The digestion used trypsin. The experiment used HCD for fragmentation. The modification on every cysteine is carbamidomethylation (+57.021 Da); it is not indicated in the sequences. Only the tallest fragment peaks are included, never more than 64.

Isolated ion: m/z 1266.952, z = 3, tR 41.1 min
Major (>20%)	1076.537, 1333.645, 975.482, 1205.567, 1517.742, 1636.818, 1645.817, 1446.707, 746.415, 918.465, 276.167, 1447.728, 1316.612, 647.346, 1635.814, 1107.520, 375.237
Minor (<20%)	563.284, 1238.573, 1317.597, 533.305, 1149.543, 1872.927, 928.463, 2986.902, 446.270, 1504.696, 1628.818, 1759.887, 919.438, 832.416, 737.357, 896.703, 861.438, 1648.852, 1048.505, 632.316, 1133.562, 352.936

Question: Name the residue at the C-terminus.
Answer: Arginine, i.e. R.

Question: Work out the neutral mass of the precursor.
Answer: Mass (neutral) 3797.834 Da, computed as (m/z − 1.00728) × 3.

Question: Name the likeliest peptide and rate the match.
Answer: YASQLSSLQEMGFLDNAANIQALQETGGDVNSAVTR (99%)

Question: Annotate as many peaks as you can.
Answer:
- y2, 276.167
- y3, 375.237
- y4, 446.270
- y5, 533.305
- b5, 563.284
- b6-H2O, 632.316
- y6, 647.346
- b7, 737.357
- y7, 746.415
- b8-H2O, 832.416
- y8, 861.438
- y9, 918.465
- y18-NH3^2, 928.463
- y10, 975.482
- y11, 1076.537
- b10, 1107.520
- y12, 1205.567
- b11, 1238.573
- y13-NH3, 1316.612
- y13, 1333.645
- y14, 1446.707
- y15, 1517.742
- y16-NH3, 1628.818
- y16, 1645.817
- y18, 1872.927

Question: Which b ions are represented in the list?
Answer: b5, b7, b10 and b11.

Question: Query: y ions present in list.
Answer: y2, y3, y4, y5, y6, y7, y8, y9, y10, y11, y12, y13, y14, y15, y16 and y18.

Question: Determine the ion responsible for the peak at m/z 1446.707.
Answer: The ion at m/z 1446.707 is y14, corresponding to the last 14 residues (LQETGGDVNSAVTR), charge 1+.

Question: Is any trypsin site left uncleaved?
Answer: Missed sites: 0.